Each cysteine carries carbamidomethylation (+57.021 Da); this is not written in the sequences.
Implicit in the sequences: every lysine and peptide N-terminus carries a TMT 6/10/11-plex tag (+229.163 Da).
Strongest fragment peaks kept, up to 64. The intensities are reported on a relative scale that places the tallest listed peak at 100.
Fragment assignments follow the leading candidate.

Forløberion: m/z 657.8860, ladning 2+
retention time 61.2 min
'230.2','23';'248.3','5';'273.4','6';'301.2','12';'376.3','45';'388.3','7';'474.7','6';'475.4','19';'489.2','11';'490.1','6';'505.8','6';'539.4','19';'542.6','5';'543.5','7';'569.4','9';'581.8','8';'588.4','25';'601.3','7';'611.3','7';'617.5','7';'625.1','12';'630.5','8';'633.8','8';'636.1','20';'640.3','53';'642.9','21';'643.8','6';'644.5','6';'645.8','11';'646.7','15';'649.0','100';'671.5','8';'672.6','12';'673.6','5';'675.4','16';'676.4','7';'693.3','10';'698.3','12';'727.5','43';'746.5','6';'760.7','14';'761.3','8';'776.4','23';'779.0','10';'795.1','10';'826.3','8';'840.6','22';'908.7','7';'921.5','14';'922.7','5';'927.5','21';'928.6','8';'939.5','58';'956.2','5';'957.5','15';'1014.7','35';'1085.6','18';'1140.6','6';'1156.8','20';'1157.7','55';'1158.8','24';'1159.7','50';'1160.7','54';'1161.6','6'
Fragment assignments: 301.2 (b1), 376.3 (y1), 388.3 (b2), 475.4 (b3), 539.4 (y2), 588.4 (b4), 640.3 (y3), 649.0 (precursor-H2O 2+), 675.4 (b5), 676.4 (b5 iso1), 727.5 (y4), 776.4 (b6), 840.6 (y5), 921.5 (b7-H2O), 922.7 (b7-H2O iso1), 927.5 (y6), 928.6 (y6 iso1), 939.5 (b7), 1014.7 (y7)
Peptide: ASSLSTYK
Estimated confidence: 0.99
Other possibilities: none
Modified residues: only the fixed ones | Molecular formula: C53[13C]8H101N11[15N]2O18 | Theoretical neutral mass: 1313.7597 Da | Source protein: Bromodomain adjacent to zinc finger domain protein 1A (BAZ1A, Q9NRL2) | Residues: 243-250 | Protein's organism: Homo sapiens

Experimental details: Sample species: Homo sapiens. enzyme=trypsin. Spectra were recorded on Orbitrap Fusion Lumos using CID fragmentation. Low-resolution MS/MS; allow 0.5 m/z on fragment masses.